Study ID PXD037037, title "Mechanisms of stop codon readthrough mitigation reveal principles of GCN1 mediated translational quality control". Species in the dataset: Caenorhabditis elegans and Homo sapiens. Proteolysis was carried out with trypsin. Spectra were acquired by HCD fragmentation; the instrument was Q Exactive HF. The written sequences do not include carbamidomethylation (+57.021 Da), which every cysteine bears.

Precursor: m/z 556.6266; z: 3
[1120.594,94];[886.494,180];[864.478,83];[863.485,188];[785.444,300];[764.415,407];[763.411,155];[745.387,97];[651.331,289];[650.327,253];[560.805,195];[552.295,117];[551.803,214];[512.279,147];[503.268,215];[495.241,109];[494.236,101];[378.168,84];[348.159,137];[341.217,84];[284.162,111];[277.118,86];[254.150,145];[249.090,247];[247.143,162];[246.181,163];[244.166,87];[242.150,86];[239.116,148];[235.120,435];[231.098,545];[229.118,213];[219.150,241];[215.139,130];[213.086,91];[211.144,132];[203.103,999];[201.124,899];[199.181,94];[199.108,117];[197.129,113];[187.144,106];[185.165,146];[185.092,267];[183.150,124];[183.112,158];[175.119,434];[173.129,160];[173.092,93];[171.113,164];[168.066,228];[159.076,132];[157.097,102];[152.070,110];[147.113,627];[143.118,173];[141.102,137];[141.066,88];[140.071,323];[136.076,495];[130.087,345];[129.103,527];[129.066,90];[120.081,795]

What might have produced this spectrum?
1. TEFVAPHTPDVEVVK (99%)

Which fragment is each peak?
y1 = 147.113 | y2 = 246.181 | y3^2+ = 173.129 | y7 = 785.444 | y8 = 886.494 | y9^2+ = 512.279 | y10 = 1120.594 | y10^2+ = 560.805 | b2 = 231.098 | b3 = 378.168 | y1-H2O = 129.103 | y1-NH3 = 130.087 | y9-H2O^2+ = 503.268 | y10-H2O^2+ = 551.803 | y10-NH3^2+ = 552.295 | b2-H2O = 213.086 | a2 = 203.103 | imm(F) = 120.081

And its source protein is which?
Cathepsin B-like cysteine proteinase 4 (cpr-4, P43508, Caenorhabditis elegans), residues 59 to 73.